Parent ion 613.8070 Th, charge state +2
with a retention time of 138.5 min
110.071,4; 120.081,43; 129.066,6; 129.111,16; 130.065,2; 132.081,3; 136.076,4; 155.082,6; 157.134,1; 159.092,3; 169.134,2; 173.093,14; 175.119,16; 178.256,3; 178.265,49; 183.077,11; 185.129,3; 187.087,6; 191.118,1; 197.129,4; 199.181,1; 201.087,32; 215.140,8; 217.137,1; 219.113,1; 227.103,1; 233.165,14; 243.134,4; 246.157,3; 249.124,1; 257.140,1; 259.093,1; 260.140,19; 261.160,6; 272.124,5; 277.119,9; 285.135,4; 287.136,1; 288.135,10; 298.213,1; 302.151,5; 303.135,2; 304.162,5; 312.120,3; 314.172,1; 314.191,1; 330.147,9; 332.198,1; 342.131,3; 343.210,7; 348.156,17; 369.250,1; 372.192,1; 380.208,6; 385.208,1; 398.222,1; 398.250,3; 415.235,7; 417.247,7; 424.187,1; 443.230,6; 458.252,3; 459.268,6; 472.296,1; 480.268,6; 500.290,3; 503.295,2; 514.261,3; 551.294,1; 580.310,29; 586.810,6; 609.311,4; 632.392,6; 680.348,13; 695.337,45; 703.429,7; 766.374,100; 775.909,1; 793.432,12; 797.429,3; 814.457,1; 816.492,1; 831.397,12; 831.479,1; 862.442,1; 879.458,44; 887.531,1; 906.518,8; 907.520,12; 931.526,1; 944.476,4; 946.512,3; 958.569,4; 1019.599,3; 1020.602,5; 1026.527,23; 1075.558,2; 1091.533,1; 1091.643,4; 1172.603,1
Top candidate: EAFLADYLER - confident
Chemical formula: C56H83N13O18
Precursor mass error: +1.3 ppm
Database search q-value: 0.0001
Neutral mass: 1225.599 Da
Order not fixed by the main ion series: E1-A2
Annotation: 766.374 y6 | 695.337 y5 | 879.458 y7 | 120.081 imm. F | 201.087 b2 | 580.310 y4 | 1026.527 y8 | 348.156 b3 | 175.119 y1 | 173.093 a2 | 233.165 internal FL-CO | 183.077 b2-H2O | 330.147 b3-H2O | 215.140 internal LE-CO | 417.247 y3 | 443.230 b4-H2O | 261.160 internal FL | 304.162 y2 | 136.076 imm. Y | 243.134 internal LE | 185.129 internal LA | 332.198 internal AFL | 219.113 internal AF | 157.134 internal LA-CO | 287.136 y2-NH3 | 191.118 internal AF-CO
Probable second peptide in the scan: TWEEAEALLIAEHPAR [z=3] - 246.157 y2 | 288.135 b2 | 343.210 y3 | 480.268 y4 | 609.311 y5 | 680.348 y6 | 793.432 y7 | 906.518 y8 | 1019.599 y9

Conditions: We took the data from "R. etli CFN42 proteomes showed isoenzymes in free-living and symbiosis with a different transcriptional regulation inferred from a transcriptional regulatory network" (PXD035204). The sample was obtained from Rhizobium etli CFN 42. The peptides result from digestion with trypsin. Fragmentation by HCD; spectra measured on LTQ.